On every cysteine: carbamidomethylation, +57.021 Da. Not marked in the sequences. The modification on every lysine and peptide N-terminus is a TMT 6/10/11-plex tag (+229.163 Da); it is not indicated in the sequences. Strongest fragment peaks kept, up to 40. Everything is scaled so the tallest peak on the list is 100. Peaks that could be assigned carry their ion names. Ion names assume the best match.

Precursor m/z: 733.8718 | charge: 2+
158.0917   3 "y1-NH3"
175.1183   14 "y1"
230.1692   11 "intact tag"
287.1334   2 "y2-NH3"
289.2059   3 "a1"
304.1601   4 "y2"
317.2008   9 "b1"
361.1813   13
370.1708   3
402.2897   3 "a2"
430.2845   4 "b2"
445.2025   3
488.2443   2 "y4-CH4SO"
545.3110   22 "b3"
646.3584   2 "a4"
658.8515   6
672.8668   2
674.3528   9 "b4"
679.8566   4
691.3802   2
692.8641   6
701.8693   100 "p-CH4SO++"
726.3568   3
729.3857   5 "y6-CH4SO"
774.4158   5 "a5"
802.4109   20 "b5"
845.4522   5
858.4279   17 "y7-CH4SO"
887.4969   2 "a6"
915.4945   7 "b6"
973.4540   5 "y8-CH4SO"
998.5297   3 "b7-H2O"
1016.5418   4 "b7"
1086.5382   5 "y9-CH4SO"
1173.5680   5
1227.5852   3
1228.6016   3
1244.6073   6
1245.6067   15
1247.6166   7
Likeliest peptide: SIDEQLTM(+15.99)ER
P(correct): 99%
Modifications: oxidation on M8; Formula: C57[13C]4H104N15[15N]O23S; Calculated monoisotopic mass: 1465.7285 Da; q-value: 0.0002; Protein: Central apparatus associated protein C1a-34 (CHLRE_06g256450v5, Q45QX4); Location: 86-95; Measured neutral mass: 1465.729 Da

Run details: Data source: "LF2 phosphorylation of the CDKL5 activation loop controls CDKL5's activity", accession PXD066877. The biological source of the sample is Chlamydomonas reinhardtii. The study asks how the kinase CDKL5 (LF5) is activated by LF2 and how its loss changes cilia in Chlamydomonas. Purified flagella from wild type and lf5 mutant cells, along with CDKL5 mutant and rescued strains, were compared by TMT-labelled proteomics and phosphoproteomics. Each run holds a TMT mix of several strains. Sample details: method: TMT 6-plex, Q Exactive Plus. The sample was digested using trypsin. Precursor fragmentation: HCD.